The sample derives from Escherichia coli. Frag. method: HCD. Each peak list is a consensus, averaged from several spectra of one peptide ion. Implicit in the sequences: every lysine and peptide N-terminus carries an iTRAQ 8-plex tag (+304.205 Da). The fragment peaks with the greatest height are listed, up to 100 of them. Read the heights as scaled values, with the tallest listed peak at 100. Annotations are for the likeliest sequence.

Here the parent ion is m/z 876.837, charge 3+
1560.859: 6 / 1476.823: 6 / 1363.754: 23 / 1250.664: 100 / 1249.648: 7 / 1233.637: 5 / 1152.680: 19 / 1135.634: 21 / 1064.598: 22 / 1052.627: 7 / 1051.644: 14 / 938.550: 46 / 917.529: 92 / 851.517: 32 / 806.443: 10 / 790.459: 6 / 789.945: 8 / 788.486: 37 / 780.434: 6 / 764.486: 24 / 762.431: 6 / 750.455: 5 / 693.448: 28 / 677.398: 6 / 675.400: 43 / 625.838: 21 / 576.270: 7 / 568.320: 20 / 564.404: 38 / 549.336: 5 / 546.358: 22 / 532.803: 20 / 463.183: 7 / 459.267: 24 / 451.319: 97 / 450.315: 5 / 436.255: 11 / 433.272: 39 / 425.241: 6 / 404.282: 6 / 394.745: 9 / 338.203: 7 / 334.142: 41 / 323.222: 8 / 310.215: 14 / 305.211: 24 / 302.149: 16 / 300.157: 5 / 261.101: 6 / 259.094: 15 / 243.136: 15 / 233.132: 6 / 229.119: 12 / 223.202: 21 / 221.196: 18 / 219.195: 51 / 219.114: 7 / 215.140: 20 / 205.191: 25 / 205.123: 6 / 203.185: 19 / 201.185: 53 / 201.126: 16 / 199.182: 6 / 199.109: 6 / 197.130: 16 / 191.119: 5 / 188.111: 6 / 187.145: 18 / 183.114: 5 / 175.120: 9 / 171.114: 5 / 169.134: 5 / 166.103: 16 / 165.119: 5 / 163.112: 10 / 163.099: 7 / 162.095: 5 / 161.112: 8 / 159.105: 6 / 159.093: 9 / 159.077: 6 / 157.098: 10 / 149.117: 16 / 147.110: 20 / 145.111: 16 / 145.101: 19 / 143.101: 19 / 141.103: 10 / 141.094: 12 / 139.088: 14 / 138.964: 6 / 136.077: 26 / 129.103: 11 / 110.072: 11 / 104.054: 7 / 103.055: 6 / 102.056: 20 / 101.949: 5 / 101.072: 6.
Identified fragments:
immonium Q 101.072
immonium E 102.056
int. SA 159.077
int. LS-H2O 183.114
int. LT-CO 187.145
int. FA-CO 191.119
int. LT-H2O 197.130
int. LS 201.126
int. LT 215.140
int. FA 219.114
int. DL 229.119
int. LE 243.136
int. ADL 300.157
tag ion 305.211
int. FAD 334.142
b1+ 433.272
y1+ 451.319
int. EFAD 463.183
b2+ 546.358
y2+ 564.404
b3+ 675.400
y3+ 693.448
y4+ 764.486
b4+ 788.486
y5+ 851.517
b5+ 917.529
y6+ 938.550
y7+ 1051.644
b6+ 1064.598
b7+ 1135.634
y8+ 1152.680
b8-NH3+ 1233.637
b8+ 1250.664
b9+ 1363.754
b10+ 1476.823
b11-NH3+ 1560.859
Sequence: QLELEFADLLTLSSAELK (high)
PTMs: only the fixed ones | Elemental formula: C105[13C]14H198N26[15N]2O37 | Calculated monoisotopic mass: 2627.4883 Da | Intensity explained: 55% | Cleavages seen: 17 of 17 | Protein: Uncharacterized protein YdiH (ydiH, P64476) | Protein positions: 33-50 | Organism: Escherichia coli